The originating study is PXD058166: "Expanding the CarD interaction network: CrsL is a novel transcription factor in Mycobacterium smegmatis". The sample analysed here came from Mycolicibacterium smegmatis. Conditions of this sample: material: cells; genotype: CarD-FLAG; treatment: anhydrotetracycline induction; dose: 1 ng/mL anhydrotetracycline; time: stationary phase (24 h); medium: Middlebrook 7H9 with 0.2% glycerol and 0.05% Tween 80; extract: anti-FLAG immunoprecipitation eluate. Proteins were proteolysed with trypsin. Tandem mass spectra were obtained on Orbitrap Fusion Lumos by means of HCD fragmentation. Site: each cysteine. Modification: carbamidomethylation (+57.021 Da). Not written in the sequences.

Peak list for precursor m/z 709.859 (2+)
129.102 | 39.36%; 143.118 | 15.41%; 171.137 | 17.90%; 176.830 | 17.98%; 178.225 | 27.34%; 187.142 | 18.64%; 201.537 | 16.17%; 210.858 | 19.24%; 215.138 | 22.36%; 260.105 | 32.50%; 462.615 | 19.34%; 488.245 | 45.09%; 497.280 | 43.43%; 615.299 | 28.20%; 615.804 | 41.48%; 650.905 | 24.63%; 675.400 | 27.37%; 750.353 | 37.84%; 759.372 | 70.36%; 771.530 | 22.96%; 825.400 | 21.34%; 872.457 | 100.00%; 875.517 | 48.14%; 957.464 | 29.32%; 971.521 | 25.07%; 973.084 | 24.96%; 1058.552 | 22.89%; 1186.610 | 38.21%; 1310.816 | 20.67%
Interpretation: MTGASVLFDAPGPR (confidence 90%)
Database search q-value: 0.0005
Species: Mycolicibacterium smegmatis
Observed mass: 1417.703 Da
Fragment assignments: 497.28 = y5 | 759.37 = y7 | 872.46 = y8 | 971.52 = y9 | 1058.55 = y10 | 1186.61 = y12